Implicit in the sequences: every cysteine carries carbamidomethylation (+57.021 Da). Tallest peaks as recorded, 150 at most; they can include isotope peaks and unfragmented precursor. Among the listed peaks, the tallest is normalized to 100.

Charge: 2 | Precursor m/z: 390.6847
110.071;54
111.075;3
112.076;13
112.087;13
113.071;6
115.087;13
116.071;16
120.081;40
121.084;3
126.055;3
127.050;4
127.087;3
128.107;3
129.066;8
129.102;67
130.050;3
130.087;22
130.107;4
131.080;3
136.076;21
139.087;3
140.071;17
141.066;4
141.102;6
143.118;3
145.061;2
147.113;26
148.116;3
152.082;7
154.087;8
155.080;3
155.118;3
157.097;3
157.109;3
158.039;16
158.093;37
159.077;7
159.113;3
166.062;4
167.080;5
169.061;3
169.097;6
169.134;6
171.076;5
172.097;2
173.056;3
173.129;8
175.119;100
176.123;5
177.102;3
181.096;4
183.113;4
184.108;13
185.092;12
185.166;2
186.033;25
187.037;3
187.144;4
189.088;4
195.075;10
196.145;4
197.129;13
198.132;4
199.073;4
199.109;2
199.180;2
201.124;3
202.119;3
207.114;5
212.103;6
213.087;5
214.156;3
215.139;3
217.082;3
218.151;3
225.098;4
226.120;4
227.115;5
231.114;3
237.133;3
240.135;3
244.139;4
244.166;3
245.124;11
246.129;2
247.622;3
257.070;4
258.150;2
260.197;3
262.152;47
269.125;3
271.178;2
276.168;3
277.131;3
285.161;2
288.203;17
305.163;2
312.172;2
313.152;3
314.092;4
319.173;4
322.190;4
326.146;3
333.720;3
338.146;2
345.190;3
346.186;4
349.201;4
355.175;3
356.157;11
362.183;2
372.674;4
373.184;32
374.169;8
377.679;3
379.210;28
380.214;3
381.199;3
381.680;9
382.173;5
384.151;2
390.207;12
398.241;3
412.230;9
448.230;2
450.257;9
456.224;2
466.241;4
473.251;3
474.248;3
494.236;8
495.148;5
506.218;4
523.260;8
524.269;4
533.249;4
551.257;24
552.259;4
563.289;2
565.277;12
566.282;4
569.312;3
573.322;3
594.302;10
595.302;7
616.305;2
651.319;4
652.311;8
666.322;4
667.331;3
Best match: EQGFGSR 98%
Modified residues: none
Theoretical neutral mass: 779.3562 Da
Bonds covered: 6 of 6
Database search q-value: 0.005
From protein: Nucleoporin NUP188 (NUP188, Q5SRE5)
Protein positions: 241-247
Neutral mass: 779.355 Da
Fragment assignments: 112.087 is R-NH3 immonium, 120.081 is F immonium, 121.084 is F immonium+i, 157.109 is y1-H2O, 158.093 is y1-NH3, 175.119 is y1, 176.123 is y1+i, 244.139 is y2-H2O, 245.124 is y2-NH3, 246.129 is y2-NH3+i, 262.152 is y2, 319.173 is y3, 381.680 is parent-H2O(2+), 382.173 is parent-NH3(2+), 448.230 is y4-H2O, 466.241 is y4, 523.260 is y5, 651.319 is y6

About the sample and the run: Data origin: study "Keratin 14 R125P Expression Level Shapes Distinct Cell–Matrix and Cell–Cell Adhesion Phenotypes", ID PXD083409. The specimen is from Homo sapiens. Experimental condition: material: integrin adhesion complexes from keratinocytes; time: 72 h culture; extract: DTBP-crosslinked integrin adhesion complex isolation, in-gel trypsin digestion. The sample was digested using trypsin. Measurements were performed with Q Exactive HF as the instrument.